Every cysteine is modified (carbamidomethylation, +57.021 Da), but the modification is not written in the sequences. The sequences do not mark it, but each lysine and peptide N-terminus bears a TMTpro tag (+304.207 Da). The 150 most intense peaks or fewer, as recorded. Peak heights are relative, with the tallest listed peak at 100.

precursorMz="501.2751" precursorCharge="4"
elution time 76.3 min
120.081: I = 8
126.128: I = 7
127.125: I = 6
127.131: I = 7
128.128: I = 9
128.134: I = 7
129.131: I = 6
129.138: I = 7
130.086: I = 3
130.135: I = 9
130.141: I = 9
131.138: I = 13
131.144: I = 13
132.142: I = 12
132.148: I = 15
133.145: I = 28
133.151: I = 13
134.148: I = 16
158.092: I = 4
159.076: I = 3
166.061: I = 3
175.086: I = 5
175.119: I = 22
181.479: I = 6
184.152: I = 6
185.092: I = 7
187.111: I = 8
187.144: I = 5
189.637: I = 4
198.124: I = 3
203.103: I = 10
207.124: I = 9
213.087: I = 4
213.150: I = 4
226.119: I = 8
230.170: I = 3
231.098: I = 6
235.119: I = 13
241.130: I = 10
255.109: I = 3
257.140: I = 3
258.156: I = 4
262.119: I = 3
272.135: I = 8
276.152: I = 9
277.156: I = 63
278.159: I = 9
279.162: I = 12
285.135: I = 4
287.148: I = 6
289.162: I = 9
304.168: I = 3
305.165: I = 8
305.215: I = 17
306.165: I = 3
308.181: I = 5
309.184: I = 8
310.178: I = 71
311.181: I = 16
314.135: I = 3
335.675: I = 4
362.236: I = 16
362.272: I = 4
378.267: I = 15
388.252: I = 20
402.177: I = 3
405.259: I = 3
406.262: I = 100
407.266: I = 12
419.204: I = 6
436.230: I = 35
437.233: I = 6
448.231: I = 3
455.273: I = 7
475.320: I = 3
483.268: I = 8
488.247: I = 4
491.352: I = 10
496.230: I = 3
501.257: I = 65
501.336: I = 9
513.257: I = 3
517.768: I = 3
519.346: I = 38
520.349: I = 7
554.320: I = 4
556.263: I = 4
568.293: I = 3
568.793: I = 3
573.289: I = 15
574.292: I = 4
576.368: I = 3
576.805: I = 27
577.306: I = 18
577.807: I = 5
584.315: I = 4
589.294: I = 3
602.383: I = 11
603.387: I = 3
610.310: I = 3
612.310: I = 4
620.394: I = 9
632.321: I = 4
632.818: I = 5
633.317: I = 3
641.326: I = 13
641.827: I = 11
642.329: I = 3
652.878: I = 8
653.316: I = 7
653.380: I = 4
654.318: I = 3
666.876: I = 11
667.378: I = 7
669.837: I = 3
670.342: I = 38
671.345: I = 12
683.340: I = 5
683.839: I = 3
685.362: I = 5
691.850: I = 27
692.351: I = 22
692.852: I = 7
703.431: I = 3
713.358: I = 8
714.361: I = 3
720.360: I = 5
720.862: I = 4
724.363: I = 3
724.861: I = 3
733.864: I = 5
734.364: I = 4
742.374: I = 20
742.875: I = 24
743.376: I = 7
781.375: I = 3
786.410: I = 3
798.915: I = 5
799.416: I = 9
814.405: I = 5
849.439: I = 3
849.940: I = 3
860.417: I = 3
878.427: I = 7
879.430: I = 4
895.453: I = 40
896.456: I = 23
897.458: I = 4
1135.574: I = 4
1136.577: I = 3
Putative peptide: TLTTETRPQPHFNR
P(correct): 99%
Not ruled out: none
Calculated mass: 2001.0717 Da
Mass error: -0.2 ppm
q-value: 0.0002
Source protein: 480-kDa ankyrinG (Ank3, W6PPR4)
Residues: 1857-1870
Neutral mass: 2001.071 Da
Fragment annotation: 120.081 (Imm-F); 126.128 (tag reporter); 127.125 (tag reporter); 127.131 (tag reporter); 128.128 (tag reporter); 128.134 (tag reporter); 129.131 (tag reporter); 129.138 (tag reporter); 130.135 (tag reporter); 130.141 (tag reporter); 131.138 (tag reporter); 131.144 (tag reporter); 132.142 (tag reporter); 132.148 (tag reporter); 133.145 (tag reporter); 133.151 (tag reporter); 134.148 (tag reporter); 158.092 (y1-NH3); 175.119 (y1); 185.092 (int TT-H2O); 198.124 (int PQ-CO); 203.103 (int TT); 207.124 (int PH-CO); 213.087 (int TE-H2O); 226.119 (int PQ); 231.098 (int TE); 235.119 (int PH); 257.140 (int HF-CO); 258.156 (int TR); 262.119 (int FN); 272.135 (y2-NH3); 285.135 (int HF); 287.148 (y4²⁺); 289.162 (y2); 305.215 (whole tag); 335.675 (y5²⁺); 378.267 (a1); 406.262 (b1); 407.266 (b1 iso1); 419.204 (y3-NH3); 436.230 (y3); 437.233 (y3 iso1); 448.231 (y7²⁺); 483.268 (int TRPQ); 488.247 (int TETR); 491.352 (a2); 496.230 (int PHFN); 517.768 (y8-NH3²⁺); 519.346 (b2); 520.349 (b2 iso1); 554.320 (b7²⁺); 556.263 (y4-NH3); 568.293 (y9-NH3²⁺); 568.793 (y9-NH3²⁺ iso1); 573.289 (y4); 574.292 (y4 iso1); 576.805 (y9²⁺); 577.306 (y9²⁺ iso1); 577.807 (y9²⁺ iso2); 602.383 (b3-H2O); 603.387 (b3-H2O iso1); 620.394 (b3); 632.321 (y10-H2O²⁺); 632.818 (y10-NH3²⁺); 633.317 (y10-NH3²⁺ iso1); 641.326 (y10²⁺); 641.827 (y10²⁺ iso1); 642.329 (y10²⁺ iso2); 653.316 (y5-NH3); 654.318 (y5-NH3 iso1); 666.876 (b9²⁺); 667.378 (b9²⁺ iso1); 670.342 (y5); 671.345 (y5 iso1); 683.340 (y11-NH3²⁺); 683.839 (y11-NH3²⁺ iso1); 691.850 (y11²⁺); 692.351 (y11²⁺ iso1); 692.852 (y11²⁺ iso2); 703.431 (b4-H2O); 733.864 (y12-NH3²⁺); 734.364 (y12-NH3²⁺ iso1); 742.374 (y12²⁺); 742.875 (y12²⁺ iso1); 743.376 (y12²⁺ iso2); 781.375 (y6-NH3); 798.915 (y13²⁺); 799.416 (y13²⁺ iso1); 878.427 (y7-NH3); 879.430 (y7-NH3 iso1); 895.453 (y7); 896.456 (y7 iso1); 897.458 (y7 iso2); 1135.574 (y9-NH3); 1136.577 (y9-NH3 iso1)

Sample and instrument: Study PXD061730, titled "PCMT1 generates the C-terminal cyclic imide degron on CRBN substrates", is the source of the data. Species in the dataset: Homo sapiens and Mus musculus. The proteins had been digested by trypsin. Mass spectrometer: Orbitrap Eclipse. Fragmentation method: HCD.